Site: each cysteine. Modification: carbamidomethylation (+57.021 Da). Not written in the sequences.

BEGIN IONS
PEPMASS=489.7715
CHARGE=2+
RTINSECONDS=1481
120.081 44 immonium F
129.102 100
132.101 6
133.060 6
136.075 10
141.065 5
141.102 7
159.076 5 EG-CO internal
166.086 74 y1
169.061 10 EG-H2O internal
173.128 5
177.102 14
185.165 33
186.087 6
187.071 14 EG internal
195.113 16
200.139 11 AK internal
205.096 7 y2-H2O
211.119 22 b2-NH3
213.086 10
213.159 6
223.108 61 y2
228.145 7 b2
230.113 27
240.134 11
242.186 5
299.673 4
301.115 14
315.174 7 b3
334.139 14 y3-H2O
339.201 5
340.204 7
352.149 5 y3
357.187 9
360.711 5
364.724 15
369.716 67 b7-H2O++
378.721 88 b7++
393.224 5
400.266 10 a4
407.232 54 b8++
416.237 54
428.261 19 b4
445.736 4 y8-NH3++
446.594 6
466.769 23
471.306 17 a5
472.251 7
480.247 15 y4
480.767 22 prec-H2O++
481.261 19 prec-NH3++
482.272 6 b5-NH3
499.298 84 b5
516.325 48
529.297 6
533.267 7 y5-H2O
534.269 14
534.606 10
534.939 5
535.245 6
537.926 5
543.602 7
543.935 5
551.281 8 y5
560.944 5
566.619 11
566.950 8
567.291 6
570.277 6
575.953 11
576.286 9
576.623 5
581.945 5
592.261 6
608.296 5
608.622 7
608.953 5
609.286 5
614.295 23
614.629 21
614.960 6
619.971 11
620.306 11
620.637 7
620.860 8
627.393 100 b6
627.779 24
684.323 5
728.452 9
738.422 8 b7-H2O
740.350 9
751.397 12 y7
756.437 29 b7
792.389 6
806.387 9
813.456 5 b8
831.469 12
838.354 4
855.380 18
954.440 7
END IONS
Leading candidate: ARSIAKEGF [confident]
Molecular formula: C43H71N13O13; Protein match: 60 kDa heat shock protein, mitochondrial (HSPD1, P10809); Location: 120-128; Organism: Homo sapiens; Precursor neutral mass: 977.528 Da

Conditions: Sample source (organism): Homo sapiens. Anti-HA immunoprecipitation from HEK 293T cells; S-trap digestion with chymotrypsin, reduction and alkylation, Oasis HLB cleanup; nanoAcquity nanoLC on Q Exactive Plus, DDA Top10; Proteome Discoverer search for arginine methylation. Conditions of this sample: strain: HEK 293T; extract: chymotrypsin digest. Digestion of the proteins employed chymotrypsin. The method of fragmentation was HCD.